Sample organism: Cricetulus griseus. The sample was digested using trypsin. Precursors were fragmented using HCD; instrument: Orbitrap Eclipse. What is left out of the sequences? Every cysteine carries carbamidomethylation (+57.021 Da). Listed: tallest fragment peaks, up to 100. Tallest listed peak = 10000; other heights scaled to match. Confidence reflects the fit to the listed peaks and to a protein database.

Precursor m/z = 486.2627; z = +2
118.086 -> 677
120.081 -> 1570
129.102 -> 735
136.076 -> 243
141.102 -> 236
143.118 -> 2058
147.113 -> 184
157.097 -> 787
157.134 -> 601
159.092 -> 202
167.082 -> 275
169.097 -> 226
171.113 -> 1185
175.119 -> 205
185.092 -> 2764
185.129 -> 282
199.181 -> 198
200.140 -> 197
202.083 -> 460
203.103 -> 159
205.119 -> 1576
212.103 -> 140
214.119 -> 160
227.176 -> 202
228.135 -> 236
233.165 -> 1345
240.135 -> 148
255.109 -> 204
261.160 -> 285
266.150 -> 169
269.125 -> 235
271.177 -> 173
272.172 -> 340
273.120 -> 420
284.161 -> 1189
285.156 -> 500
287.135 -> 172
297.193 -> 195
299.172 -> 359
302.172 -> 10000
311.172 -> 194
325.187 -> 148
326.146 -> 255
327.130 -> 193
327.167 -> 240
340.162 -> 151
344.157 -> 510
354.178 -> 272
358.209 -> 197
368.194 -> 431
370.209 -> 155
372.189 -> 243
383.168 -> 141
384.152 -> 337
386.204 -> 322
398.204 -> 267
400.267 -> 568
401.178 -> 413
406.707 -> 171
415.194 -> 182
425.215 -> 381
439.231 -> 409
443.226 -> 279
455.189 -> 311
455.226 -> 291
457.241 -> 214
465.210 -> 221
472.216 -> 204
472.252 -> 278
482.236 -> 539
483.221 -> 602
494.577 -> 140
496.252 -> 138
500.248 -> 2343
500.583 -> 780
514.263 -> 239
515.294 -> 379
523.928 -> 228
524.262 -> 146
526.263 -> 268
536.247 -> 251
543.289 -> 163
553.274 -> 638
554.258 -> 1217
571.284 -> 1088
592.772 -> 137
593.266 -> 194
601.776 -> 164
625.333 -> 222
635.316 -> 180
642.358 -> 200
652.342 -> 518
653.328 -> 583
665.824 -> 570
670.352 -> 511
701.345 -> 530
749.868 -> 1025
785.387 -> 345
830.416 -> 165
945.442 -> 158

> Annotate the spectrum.
118.09 = y1+; 129.10 = int(GV-CO); 143.12 = a2+; 157.10 = int(GV); 167.08 = int(PS-H2O); 171.11 = b2+; 185.09 = int(PS); 202.08 = int(NS); 205.12 = y2+; 214.12 = int(VN); 228.14 = int(AGV); 255.11 = int(NSA-H2O); 273.12 = int(NSA); 284.16 = y3-H2O+; 285.16 = b3+; 287.14 = int(SAAG); 299.17 = int(AAGV); 302.17 = y3+; 325.19 = int(AGVP); 344.16 = int(NSAA); 354.18 = b4-H2O+; 372.19 = b4+; 425.22 = b5-H2O+; 443.23 = b5+; 496.25 = b6-H2O+; 514.26 = b6+; 543.29 = a7+; 553.27 = b7-H2O+; 554.26 = b7-NH3+; 571.28 = b7+; 642.36 = a8+; 652.34 = b8-H2O+; 653.33 = b8-NH3+; 670.35 = b8+

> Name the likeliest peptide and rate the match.
  AVNSAAGVPSV (0.99)
Another precursor seems to contribute: FILAPAKQEDEWDKPR, 4+, precursor 486.51. Ions: 175.12 = y1+; 261.16 = b2+; 272.17 = y2+; 400.27 = y3+; 515.29 = y4+; 830.42 = y6+; 945.44 = y7+